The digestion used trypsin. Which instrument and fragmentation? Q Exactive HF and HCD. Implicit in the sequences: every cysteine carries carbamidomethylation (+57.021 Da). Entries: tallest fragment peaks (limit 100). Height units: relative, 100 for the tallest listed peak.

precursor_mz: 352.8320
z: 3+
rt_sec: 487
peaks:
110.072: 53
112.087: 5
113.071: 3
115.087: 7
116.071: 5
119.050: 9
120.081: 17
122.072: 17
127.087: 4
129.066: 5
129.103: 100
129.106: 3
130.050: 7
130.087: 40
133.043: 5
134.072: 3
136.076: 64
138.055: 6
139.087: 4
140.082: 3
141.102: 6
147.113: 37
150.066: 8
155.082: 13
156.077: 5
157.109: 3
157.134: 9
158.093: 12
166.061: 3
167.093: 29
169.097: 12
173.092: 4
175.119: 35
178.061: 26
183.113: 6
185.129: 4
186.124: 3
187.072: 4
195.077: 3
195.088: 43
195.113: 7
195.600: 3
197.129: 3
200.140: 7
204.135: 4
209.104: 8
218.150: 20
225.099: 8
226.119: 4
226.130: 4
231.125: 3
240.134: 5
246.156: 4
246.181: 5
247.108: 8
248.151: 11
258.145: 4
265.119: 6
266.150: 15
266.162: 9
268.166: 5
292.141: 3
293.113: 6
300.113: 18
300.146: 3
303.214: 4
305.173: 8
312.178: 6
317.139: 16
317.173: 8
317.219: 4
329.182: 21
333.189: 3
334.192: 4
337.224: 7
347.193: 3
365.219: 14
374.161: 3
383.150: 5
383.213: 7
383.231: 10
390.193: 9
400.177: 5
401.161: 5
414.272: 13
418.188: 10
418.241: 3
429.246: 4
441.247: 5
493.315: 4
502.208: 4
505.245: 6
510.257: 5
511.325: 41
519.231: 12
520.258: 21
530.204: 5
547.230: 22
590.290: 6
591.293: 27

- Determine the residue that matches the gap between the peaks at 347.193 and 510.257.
  The gap is 163.064, which matches tyrosine (Y), residue mass 163.063.

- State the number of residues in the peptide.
  Its length is 8 residues.

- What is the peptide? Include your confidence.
  CRTEYEAK - 0.99

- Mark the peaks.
  y1	147.113
y2	218.150
y3	347.193
y4	510.257
b2	317.139
b3	418.188
b4	547.230
y1-18	129.103
y1-17	130.087
y2-18	200.140
y3-18	329.182
b2-17	300.113
b2-18^2	150.066
b3-18	400.177
b3-17	401.161
b4-17	530.204
a1	133.043
a3	390.193
R-17 immonium	112.087
Y immonium	136.076

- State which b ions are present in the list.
  b2, b3 and b4.